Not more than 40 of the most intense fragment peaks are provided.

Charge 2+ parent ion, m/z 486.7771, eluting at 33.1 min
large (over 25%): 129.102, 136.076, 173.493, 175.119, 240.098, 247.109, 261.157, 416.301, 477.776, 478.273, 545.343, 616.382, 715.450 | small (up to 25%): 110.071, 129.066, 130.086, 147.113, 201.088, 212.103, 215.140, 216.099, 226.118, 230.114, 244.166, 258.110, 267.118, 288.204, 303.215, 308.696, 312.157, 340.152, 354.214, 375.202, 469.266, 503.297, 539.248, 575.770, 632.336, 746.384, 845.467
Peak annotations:
175.119 y1
303.215 y2
416.301 y3
545.343 y4
616.382 y5
308.696 y5 2+
715.450 y6
258.110 b2
240.098 b2-H2O
340.152 b3-NH3
539.248 b5-H2O
230.114 a2
477.776 parent-H2O 2+
201.088 internal-AE
478.273 parent-H2O 2+ isotope
Possible peptides:
  QEVAELKR	near certain, 99%
Formula: C41H73N13O14 | Precursor mass error: -0.4 ppm | Explained intensity: 57% | Cleavages seen: 6 of 7 | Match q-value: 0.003 | Species: Homo sapiens | Termini: one end was not made by the enzyme | Order taken from the database: Q1-E2

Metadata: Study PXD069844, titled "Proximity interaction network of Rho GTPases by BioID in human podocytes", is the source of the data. Species of origin: Homo sapiens. Experimental condition: material: immortalized podocytes, streptavidin pulldown; treatment: BioID bait Cdc42; genotype: wild type. The proteins underwent trypsin digestion. The mass spectrometer used for acquisition was Orbitrap Fusion.